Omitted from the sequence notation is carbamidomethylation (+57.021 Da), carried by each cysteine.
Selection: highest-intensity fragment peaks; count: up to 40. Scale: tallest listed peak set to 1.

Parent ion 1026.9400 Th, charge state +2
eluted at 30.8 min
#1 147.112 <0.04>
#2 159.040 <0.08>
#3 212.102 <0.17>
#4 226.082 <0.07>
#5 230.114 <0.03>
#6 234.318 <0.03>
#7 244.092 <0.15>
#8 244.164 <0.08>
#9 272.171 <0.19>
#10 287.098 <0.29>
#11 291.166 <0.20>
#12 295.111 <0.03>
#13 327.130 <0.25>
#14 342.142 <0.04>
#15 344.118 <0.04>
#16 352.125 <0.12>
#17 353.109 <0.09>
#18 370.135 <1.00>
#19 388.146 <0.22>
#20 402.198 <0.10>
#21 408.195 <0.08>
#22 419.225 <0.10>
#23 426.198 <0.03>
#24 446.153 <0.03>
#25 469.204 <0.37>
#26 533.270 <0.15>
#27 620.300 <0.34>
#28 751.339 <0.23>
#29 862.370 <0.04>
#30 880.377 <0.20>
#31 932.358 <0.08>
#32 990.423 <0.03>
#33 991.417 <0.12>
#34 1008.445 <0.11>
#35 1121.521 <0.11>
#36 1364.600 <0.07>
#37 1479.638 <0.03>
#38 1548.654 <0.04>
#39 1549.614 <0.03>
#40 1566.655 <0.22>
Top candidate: [Carbamyl]-DQTVSDNELQEMSNQGSK 99%
Calculated monoisotopic mass: 2051.8702 Da | Precursor error: -2.3 ppm | Organism: Homo sapiens | Observed mass: 2051.865 Da | Order not shown by the fragments: N7-E8, G16-S17
Marked peaks:
- 147.112: y1
- 159.040: b1
- 212.102: int. QT-H2O
- 226.082: int. NE-H2O
- 230.114: int. QT
- 244.092: int. NE
- 287.098: b2
- 291.166: y3
- 370.135: b3-H2O
- 388.146: b3
- 402.198: y4-NH3
- 419.225: y4
- 446.153: int. SDNE
- 469.204: b4-H2O
- 533.270: y5
- 620.300: y6
- 751.339: y7
- 862.370: y8-H2O
- 880.377: y8
- 932.358: b8
- 990.423: y9-H2O
- 991.417: y9-NH3
- 1008.445: y9
- 1121.521: y10
- 1364.600: y12
- 1479.638: y13
- 1548.654: y14-H2O
- 1566.655: y14

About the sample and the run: The sample material stems from Homo sapiens. The sample: material: lung tissue; clinical group: lung squamous cell carcinoma tumor; method: label-free LC-MS/MS, Q Exactive, basic reversed-phase fractionation; fraction: bRPLC fraction 10. Acquired with HCD fragmentation.